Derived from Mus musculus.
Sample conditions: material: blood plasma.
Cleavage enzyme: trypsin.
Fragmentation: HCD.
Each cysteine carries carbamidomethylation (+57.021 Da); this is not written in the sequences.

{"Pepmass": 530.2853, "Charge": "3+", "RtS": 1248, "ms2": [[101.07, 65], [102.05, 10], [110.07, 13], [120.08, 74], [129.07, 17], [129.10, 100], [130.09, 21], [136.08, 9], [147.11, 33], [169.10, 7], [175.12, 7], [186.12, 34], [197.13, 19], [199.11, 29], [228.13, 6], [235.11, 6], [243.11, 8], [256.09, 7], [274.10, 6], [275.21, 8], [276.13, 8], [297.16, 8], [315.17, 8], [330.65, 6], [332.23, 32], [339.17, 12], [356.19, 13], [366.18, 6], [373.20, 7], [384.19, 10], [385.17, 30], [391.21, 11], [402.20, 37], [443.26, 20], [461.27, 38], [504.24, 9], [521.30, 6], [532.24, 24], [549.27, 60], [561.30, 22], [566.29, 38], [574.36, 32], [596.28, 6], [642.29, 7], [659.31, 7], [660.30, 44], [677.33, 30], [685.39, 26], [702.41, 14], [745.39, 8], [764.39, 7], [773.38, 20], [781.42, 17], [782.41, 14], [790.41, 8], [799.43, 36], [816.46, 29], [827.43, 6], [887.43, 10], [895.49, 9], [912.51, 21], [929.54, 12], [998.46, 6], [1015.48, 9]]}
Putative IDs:
- KGTDFQLN[-17.0265]QLEGKK (confidence 0.75)
- something else (confidence 0.25)
Observed mass: 1587.834 Da
Ion assignments:
  147.11 y1
  275.21 y2
  332.23 y3
  461.27 y4
  574.36 y5
  702.41 y6
  799.43 y7
  912.51 y8
  186.12 b2
  402.20 b4
  549.27 b5
  677.33 b6
  339.17 b6++
  790.41 b7
  887.43 b8
  1015.48 b9
  129.10 y1-H2O
  130.09 y1-NH3
  443.26 y4-H2O
  685.39 y6-NH3
  781.42 y7-H2O
  782.41 y7-NH3
  391.21 y7-H2O++
  895.49 y8-NH3
  169.10 b2-NH3
  384.19 b4-H2O
  385.17 b4-NH3
  532.24 b5-NH3
  659.31 b6-H2O
  660.30 b6-NH3
  330.65 b6-NH3++
  773.38 b7-NH3
  998.46 b9-NH3
  256.09 int(GTD-H2O)
  274.10 int(GTD)
  276.13 int(FQ)
  297.16 int(EGK-H2O)
  315.17 int(EGK)
  504.24 int(DFQL)
  101.07 Imm-Q
  102.05 Imm-E
  120.08 Imm-F